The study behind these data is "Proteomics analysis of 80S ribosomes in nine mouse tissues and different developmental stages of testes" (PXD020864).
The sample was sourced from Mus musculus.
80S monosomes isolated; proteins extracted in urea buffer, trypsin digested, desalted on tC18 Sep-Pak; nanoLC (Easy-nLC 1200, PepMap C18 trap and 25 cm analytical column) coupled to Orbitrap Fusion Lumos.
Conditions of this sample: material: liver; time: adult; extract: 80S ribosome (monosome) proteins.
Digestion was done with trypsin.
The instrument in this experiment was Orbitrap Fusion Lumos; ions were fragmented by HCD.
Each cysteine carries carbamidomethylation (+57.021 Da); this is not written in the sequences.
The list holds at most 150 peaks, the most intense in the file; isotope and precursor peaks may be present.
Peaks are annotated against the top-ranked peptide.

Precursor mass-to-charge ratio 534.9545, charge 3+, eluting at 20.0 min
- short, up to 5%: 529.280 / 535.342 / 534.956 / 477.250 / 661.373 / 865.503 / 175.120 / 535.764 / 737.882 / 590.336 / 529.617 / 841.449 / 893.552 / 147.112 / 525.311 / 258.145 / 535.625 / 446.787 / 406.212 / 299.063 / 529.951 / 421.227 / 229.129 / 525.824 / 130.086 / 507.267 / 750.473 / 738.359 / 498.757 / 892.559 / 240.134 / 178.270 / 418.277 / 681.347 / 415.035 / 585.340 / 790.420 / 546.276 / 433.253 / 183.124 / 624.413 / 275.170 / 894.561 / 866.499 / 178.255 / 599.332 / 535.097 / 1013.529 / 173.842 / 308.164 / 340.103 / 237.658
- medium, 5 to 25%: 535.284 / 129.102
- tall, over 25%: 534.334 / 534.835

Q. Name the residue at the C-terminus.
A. That is lysine (K).

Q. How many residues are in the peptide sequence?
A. 14 amino acid residues.

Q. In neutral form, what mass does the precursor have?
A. 1601.842 Da, the result of (m/z minus 1.00728) times 3.

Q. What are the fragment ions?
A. y1-H2O (129.102), prec-NH3^3+ (529.280), prec^3+ (534.956), y4 (477.250), y6 (661.373), y13^2+ (737.882), y5 (590.336), prec-NH3^3+ isotope (529.617), y1 (147.112), y2-NH3 (258.145), y3 (406.212), prec-NH3^3+ 2nd isotope (529.951), y1-NH3 (130.086), b9^2+ (507.267), b9-NH3^2+ (498.757), y12^2+ (681.347), y7 (790.420), y2 (275.170), b11^2+ (599.332), b9 (1013.529)

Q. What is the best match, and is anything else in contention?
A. KLEKAENEALAMQK - 0.99

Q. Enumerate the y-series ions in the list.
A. y1, y2, y3, y4, y5, y6, y7, y12 and y13.

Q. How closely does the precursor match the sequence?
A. The m/z calculates to 534.9555, so the error is -1.9 ppm.

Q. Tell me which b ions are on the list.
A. b9 and b11.

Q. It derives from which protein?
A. B-cell receptor-associated protein 31 (Bcap31, Q61335), residues 200 to 213.